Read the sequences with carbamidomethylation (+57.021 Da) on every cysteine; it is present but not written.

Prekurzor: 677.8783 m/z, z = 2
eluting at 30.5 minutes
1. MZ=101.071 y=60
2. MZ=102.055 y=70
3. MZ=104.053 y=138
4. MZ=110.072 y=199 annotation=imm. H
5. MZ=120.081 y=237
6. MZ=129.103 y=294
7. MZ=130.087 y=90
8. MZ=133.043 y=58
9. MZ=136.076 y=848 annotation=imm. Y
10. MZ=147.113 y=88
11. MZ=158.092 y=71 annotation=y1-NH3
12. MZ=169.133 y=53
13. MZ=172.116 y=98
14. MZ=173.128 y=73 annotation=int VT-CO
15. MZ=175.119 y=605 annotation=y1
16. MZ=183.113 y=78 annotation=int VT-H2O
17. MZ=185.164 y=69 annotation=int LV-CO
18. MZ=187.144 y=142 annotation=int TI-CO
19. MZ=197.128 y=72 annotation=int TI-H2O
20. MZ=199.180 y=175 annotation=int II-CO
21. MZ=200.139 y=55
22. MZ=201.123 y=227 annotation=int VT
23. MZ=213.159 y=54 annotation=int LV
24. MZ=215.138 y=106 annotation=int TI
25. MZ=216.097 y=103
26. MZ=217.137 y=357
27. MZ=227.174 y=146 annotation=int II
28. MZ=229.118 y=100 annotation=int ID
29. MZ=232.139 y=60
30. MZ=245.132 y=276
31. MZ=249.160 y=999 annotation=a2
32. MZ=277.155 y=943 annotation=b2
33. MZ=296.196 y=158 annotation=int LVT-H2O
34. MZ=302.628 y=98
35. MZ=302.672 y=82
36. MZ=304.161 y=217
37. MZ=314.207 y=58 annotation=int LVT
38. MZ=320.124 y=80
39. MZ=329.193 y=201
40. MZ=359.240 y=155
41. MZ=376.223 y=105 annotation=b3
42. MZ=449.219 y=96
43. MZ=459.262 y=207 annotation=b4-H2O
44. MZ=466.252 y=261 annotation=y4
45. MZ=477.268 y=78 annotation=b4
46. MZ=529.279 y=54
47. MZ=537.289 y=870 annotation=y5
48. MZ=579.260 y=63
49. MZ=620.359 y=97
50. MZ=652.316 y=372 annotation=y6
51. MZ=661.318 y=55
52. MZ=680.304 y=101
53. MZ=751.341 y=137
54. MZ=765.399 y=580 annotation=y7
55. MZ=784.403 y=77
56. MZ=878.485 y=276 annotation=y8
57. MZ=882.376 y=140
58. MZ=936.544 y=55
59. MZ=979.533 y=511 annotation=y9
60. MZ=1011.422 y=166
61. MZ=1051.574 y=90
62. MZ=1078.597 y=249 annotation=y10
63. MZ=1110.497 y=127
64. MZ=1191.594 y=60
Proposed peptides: {"YLVTIIDAPGHR": "99%"}
Molecular formula: C62H99N17O17
Theoretical neutral mass: 1353.7405 Da
Precursor error: +1.2 ppm
Matched intensity: 67%
Bond coverage: 8 of 11

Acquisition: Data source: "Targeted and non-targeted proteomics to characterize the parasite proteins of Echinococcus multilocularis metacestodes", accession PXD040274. Taxon: Echinococcus multilocularis. Sample conditions: material: metacestode vesicle tissue; method: nanoLC C18, Q Exactive, data-dependent label-free. The protein sample was treated with trypsin for digestion. MS2 fragmentation method: HCD.